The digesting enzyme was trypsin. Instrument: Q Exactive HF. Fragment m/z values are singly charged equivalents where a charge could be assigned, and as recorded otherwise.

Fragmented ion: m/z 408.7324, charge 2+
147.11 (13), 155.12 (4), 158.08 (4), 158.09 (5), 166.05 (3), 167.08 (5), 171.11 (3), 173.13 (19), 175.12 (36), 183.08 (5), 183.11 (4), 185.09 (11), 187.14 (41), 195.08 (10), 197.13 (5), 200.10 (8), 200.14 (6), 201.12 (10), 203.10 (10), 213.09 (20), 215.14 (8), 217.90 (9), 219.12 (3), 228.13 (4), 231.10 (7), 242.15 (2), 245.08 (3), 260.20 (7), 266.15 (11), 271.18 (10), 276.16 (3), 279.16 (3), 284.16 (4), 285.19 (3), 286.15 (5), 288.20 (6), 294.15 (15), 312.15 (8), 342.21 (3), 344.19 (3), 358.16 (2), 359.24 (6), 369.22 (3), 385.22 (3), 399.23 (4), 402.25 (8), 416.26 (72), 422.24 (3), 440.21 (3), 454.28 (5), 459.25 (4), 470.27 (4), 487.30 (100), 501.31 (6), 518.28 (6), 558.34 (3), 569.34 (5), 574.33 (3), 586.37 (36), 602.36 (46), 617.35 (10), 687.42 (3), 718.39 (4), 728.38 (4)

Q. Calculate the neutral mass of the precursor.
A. 815.450 Da, i.e. (m/z − 1.00728) × 2.

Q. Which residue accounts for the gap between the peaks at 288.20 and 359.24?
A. A gap of 71.04 fits alanine (A), residue mass 71.04.

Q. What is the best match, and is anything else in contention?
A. ETVAGALR 99%

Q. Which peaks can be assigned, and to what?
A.
- y1-NH3+, 158.09
- internal VA, 171.11
- internal TV-CO, 173.13
- y1+, 175.12
- internal TV-H2O, 183.11
- internal AGA, 200.10
- internal TV, 201.12
- a2+, 203.10
- b2-H2O+, 213.09
- internal VAG, 228.13
- b2+, 231.10
- internal GAL, 242.15
- y2-NH3+, 271.18
- y2+, 288.20
- b3-H2O+, 312.15
- y3-NH3+, 342.21
- y3+, 359.24
- y4-NH3+, 399.23
- y4+, 416.26
- b5-H2O+, 440.21
- y5-NH3+, 470.27
- y5+, 487.30
- y6-NH3+, 569.34
- y6+, 586.37
- y7+, 687.42

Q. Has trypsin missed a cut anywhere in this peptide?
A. No, none.

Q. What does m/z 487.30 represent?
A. m/z 487.30 corresponds to y5+, i.e. the last 5 residues (AGALR), charge 1+.